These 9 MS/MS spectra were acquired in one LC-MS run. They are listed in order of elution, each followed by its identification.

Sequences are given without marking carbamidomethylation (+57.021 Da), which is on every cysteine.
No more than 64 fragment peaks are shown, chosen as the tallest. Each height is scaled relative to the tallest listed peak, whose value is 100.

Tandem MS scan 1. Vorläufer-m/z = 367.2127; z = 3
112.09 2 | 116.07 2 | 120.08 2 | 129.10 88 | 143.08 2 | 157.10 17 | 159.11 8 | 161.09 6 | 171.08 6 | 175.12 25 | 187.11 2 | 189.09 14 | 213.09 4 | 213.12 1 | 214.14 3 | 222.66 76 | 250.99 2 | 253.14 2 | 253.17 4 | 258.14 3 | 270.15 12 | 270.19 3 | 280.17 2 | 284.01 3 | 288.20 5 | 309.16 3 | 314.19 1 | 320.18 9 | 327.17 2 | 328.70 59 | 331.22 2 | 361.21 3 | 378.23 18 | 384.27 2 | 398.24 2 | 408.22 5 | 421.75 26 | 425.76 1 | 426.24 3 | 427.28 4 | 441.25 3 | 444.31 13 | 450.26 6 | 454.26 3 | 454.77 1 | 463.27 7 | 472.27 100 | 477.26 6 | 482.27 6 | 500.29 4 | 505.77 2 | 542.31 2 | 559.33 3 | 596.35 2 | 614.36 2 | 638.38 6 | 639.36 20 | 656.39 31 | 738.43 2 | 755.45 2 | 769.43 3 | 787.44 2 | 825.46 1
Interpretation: GVTSVPDIRR, probability 99%
Backbone bonds with an ion: 8 of 9
Source protein: Integrin-linked kinase-associated serine/threonine phosphatase 2C (ILKAP, Q9H0C8)
Peaks accounted for: imm(R-NH3) 112.09; a2 129.10; b2 157.10; internal SV-CO 159.11; internal TS-CO 161.09; internal TS-H2O 171.08; y1 175.12; internal SV 187.11; internal TS 189.09; internal PD 213.09; y3-NH3^2 214.14; y3^2 222.66; b3 258.14; internal IR 270.19; y4^2 280.17; y2-NH3 314.19; y5-NH3^2 320.18; b4-H2O 327.17; y5^2 328.70; y2 331.22; prec-H2O^3 361.21; y6^2 378.23; y7^2 421.75; b5-H2O 426.24; y3-NH3 427.28; y3 444.31; b9-H2O^2 454.26; y8^2 472.27; internal PDIR 482.27; y4-NH3 542.31; y4 559.33; y5-H2O 638.38; y5-NH3 639.36; y5 656.39; y6-NH3 738.43; y6 755.45; y7-NH3 825.46

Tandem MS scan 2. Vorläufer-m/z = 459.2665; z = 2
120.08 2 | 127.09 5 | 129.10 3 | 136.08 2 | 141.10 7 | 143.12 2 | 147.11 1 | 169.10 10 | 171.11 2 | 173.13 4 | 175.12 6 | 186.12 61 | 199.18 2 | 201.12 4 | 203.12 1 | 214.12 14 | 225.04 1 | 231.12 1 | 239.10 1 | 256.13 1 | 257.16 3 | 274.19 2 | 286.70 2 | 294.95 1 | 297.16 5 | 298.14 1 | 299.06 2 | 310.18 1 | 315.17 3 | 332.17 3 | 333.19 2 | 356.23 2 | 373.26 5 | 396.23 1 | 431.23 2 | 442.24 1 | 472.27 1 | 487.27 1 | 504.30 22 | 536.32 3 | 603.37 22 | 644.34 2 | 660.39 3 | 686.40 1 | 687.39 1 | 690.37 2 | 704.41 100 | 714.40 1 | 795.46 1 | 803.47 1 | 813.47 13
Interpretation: NVTVMVVR, probability 99%
Backbone bonds with an ion: 6 of 7
Source protein: Integrin-linked kinase-associated serine/threonine phosphatase 2C (ILKAP, Q9H0C8)
Peaks accounted for: internal VT-CO 173.13; y1 175.12; a2 186.12; internal VT 201.12; internal VM-CO 203.12; b2 214.12; internal VM 231.12; y2-NH3 257.16; y2 274.19; b3-H2O 297.16; b3-NH3 298.14; b3 315.17; internal TVM 332.17; y3-NH3 356.23; y3 373.26; b4-H2O 396.23; internal VTVM 431.23; y4-NH3 487.27; y4 504.30; y5 603.37; b6 644.34; y6-H2O 686.40; y6-NH3 687.39; y6 704.41

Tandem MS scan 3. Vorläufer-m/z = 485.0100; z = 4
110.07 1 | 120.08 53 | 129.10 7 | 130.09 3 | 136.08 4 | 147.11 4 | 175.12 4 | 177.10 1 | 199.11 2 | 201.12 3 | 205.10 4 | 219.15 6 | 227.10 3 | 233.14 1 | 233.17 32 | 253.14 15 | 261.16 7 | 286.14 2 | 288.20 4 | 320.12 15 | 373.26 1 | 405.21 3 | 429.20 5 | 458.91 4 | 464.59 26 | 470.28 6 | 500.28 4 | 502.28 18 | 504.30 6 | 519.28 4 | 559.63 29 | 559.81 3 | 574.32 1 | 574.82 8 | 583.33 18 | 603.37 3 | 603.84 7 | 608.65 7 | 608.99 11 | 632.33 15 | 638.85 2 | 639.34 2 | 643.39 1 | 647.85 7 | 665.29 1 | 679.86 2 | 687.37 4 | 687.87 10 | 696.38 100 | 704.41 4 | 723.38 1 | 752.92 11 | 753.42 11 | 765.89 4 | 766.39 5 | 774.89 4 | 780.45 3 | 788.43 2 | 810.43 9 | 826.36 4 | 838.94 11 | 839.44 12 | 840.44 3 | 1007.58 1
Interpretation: LFGDLPEPERSPRPAAGK, probability 90%
Backbone bonds with an ion: 9 of 17
Source protein: Integrin-linked kinase-associated serine/threonine phosphatase 2C (ILKAP, Q9H0C8)
Peaks accounted for: imm(F) 120.08; y1-H2O 129.10; y1-NH3 130.09; y1 147.11; internal FG-CO 177.10; internal PE-CO 199.11; internal FG 205.10; internal PE 227.10; a2 233.17; b2 261.16; internal GDL 286.14; internal FGD 320.12; y13^3 464.59; y9^2 470.28; y14^3 502.28; y16^3 559.63; y11-H2O^2 574.32; y11-NH3^2 574.82; y11^2 583.33; y17^3 608.65; y17^3 iso1 608.99; y12-H2O^2 638.85; y12-NH3^2 639.34; y12^2 647.85; y13-H2O^2 687.37; y13^2 696.38; y14^2 752.92; y14^2 iso1 753.42; y15^2 810.43; y16^2 838.94; y16^2 iso1 839.44

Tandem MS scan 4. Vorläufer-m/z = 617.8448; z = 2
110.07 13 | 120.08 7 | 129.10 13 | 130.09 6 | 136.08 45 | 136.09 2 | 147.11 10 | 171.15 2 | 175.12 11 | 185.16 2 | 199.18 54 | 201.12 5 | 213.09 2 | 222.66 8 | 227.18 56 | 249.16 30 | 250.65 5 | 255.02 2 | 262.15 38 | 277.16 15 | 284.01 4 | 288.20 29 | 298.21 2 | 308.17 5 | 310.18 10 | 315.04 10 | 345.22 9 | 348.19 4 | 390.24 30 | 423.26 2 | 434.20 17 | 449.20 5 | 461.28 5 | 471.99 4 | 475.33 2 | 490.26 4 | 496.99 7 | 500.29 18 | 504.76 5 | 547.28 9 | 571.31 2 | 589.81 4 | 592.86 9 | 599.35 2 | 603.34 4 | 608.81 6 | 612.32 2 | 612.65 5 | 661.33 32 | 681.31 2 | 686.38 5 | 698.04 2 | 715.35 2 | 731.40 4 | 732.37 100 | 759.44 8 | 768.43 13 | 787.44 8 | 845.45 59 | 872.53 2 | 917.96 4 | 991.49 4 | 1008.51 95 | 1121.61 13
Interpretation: ILYIANLGDSR, probability 99%
Backbone bonds with an ion: 9 of 10
Source protein: Integrin-linked kinase-associated serine/threonine phosphatase 2C (ILKAP, Q9H0C8)
Peaks accounted for: imm(Y) 136.08; y1 175.12; a2 199.18; b2 227.18; internal LY-CO 249.16; y2 262.15; internal LY 277.16; internal YIA 348.19; b3 390.24; y4 434.20; internal LYIA 461.28; y9^2 504.76; y5 547.28; y6 661.33; y7 732.37; y8 845.45; y9-NH3 991.49; y9 1008.51; y10 1121.61

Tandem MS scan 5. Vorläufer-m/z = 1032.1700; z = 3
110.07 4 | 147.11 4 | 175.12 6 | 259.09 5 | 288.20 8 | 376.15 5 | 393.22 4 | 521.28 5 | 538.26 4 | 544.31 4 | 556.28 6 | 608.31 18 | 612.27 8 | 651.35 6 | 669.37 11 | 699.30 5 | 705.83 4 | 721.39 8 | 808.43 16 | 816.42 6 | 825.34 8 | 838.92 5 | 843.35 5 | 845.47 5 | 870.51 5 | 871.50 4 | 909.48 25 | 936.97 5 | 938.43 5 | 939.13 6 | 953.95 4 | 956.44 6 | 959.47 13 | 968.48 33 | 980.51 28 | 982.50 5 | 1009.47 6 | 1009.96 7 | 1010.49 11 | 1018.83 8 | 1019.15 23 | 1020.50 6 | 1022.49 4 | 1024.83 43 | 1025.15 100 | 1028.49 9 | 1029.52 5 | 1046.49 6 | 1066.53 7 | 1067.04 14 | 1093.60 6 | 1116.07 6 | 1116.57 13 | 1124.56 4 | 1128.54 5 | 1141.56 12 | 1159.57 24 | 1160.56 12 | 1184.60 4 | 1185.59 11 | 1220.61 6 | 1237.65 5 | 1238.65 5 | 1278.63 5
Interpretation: SGSGGPLLFDDLPPASSGDSGSLATSISQM[Oxidation]VK, probability 90%
Backbone bonds with an ion: 14 of 31
Source protein: Integrin-linked kinase-associated serine/threonine phosphatase 2C (ILKAP, Q9H0C8)
Peaks accounted for: y1 147.11; y3 393.22; y4 521.28; b7-H2O 538.26; y5-CH4SO 544.31; b7 556.28; y5 608.31; b8-H2O 651.35; b8 669.37; y6 721.39; y7 808.43; y8 909.48; y20-H2O^2 959.47; y20^2 968.48; y9 980.51; b11 1046.49; y10 1093.60; b12-H2O 1141.56; b12 1159.57; y12 1237.65; y12 iso1 1238.65

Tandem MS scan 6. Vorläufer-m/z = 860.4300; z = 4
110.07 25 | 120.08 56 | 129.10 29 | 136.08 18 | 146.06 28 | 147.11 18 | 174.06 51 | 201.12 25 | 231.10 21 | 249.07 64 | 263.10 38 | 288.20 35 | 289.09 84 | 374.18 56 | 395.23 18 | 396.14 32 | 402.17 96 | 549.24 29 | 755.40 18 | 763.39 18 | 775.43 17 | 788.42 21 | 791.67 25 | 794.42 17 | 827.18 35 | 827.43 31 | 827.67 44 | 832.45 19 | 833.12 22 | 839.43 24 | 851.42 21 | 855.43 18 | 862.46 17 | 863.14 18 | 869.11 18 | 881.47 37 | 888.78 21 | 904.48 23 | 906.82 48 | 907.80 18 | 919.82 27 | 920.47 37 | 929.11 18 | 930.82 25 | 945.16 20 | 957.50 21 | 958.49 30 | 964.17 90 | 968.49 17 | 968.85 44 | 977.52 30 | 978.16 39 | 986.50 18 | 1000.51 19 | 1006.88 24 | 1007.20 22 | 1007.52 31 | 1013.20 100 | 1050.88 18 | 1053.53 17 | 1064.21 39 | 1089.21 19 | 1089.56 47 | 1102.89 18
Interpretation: [Acetyl]-MDLFGDLPEPERSPRPAAGKEAQKGPLLFDD, probability 90%
Backbone bonds with an ion: 11 of 30
Source protein: Integrin-linked kinase-associated serine/threonine phosphatase 2C (ILKAP, Q9H0C8)
Peaks accounted for: imm(F) 120.08; a1 146.06; b1 174.06; y2 249.07; internal FD 263.10; b2 289.09; a3 374.18; y3 396.14; b3 402.17; b4 549.24; y29^4 788.42; y24^3 869.11; y8 904.48; y25^3 906.82; y26^3 945.16; y27^3 964.17; b27^3 977.52; y28^3 1013.20; y29^3 1050.88; b29^3 1064.21; y30^3 1089.21

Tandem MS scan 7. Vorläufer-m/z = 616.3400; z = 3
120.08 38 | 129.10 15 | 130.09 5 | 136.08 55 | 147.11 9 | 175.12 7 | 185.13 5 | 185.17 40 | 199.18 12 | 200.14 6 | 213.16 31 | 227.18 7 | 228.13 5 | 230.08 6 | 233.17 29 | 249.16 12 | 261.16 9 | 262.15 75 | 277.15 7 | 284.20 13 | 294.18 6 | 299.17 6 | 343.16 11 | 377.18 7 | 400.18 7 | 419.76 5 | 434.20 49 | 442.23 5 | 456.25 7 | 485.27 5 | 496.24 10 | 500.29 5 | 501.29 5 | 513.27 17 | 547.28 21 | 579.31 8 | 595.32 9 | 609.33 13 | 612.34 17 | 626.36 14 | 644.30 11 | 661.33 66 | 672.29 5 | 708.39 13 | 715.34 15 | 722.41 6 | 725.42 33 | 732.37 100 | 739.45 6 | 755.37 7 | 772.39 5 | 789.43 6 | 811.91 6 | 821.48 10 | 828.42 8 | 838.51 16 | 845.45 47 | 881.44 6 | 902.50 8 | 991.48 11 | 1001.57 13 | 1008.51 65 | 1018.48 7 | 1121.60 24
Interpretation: VLAVDNILYIANLGDSR isolated at M+1, probability 90%
Backbone bonds with an ion: 13 of 16
Source protein: Integrin-linked kinase-associated serine/threonine phosphatase 2C (ILKAP, Q9H0C8)
Peaks accounted for: imm(Y) 136.08; y1 175.12; internal LA 185.13; a2 185.17; internal IL-CO 199.18; internal NI-CO 200.14; b2 213.16; internal IL 227.18; internal NI 228.13; internal DN 230.08; internal LY-CO 249.16; y2 262.15; internal LY 277.15; b3 284.20; internal IAN 299.17; internal DNI 343.16; y3 377.18; internal AVDN 400.18; y4 434.20; internal VDNI 442.23; internal DNIL 456.25; y5 547.28; b6-NH3 595.32; b6 612.34; y6-NH3 644.30; y6 661.33; b7-NH3 708.39; y7-NH3 715.34; b7 725.42; y7 732.37; b8-NH3 821.48; y8-NH3 828.42; b8 838.51; y8 845.45; y9-NH3 991.48; b9 1001.57; y9 1008.51; y10 1121.60

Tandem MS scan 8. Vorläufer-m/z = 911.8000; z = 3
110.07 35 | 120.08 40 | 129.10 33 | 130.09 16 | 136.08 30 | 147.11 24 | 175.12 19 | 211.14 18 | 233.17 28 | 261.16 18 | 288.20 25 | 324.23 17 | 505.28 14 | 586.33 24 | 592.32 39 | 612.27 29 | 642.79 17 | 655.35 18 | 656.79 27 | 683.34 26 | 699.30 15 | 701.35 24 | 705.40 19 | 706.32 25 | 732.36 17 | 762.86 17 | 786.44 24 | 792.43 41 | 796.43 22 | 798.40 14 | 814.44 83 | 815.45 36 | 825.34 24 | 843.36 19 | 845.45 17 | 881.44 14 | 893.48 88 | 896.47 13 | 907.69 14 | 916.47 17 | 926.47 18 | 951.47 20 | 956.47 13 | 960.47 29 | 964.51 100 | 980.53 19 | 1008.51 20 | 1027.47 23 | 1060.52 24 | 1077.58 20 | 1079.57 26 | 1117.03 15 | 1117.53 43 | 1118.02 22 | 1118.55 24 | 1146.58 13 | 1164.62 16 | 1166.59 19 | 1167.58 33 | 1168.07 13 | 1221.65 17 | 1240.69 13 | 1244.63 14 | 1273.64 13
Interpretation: PLLFDDLPPASSGDSGSLATSISQMVK, probability 90%
Backbone bonds with an ion: 17 of 26
Source protein: Integrin-linked kinase-associated serine/threonine phosphatase 2C (ILKAP, Q9H0C8)
Peaks accounted for: imm(F) 120.08; y1-H2O 129.10; y1-NH3 130.09; y1 147.11; b2 211.14; internal LF-CO 233.17; internal LF 261.16; b3 324.23; y4 505.28; b5 586.33; y5 592.32; b6-H2O 683.34; b6 701.35; y6 705.40; y15-NH3^2 732.36; a7 786.44; y7 792.43; b7-H2O 796.43; b7 814.44; y8 893.48; y20-H2O^2 951.47; y20^2 960.47; y9 964.51; y21-NH3^2 1008.51; y10 1077.58; b10 1079.57; y11 1164.62; b11 1166.59; y12 1221.65

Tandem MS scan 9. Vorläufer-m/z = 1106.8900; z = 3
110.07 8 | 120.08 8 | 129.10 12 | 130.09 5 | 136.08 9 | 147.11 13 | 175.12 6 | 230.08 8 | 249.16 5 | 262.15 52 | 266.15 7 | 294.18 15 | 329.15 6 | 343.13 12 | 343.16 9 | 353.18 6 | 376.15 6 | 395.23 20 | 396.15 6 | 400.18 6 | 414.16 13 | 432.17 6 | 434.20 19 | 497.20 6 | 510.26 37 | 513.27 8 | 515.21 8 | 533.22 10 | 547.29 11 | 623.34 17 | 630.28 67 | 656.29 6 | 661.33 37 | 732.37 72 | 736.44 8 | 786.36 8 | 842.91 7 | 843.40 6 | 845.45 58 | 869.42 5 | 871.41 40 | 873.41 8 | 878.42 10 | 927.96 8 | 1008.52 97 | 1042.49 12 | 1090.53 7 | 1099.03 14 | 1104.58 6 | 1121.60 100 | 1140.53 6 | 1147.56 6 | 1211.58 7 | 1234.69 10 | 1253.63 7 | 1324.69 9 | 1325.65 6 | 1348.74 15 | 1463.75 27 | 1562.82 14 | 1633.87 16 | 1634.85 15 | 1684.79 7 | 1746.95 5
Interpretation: [Acetyl]-QKPAWKDGSTATCVLAVDNILYIANLGDSR, probability 90%
Backbone bonds with an ion: 15 of 29
Source protein: Integrin-linked kinase-associated serine/threonine phosphatase 2C (ILKAP, Q9H0C8)
Peaks accounted for: imm(Y) 136.08; y1 175.12; internal DN 230.08; y2 262.15; internal VDN 329.15; internal DNI 343.16; internal AVDN 400.18; y4 434.20; y5 547.29; y6 661.33; y7 732.37; y8 845.45; y9 1008.52; y10-NH3 1104.58; y10 1121.60; y11 1234.69; y25-H2O^2 1324.69; y12 1348.74; y13 1463.75; y14 1562.82; y15 1633.87; y16 1746.95

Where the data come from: The sample analysed here came from Homo sapiens. Fragmented by HCD.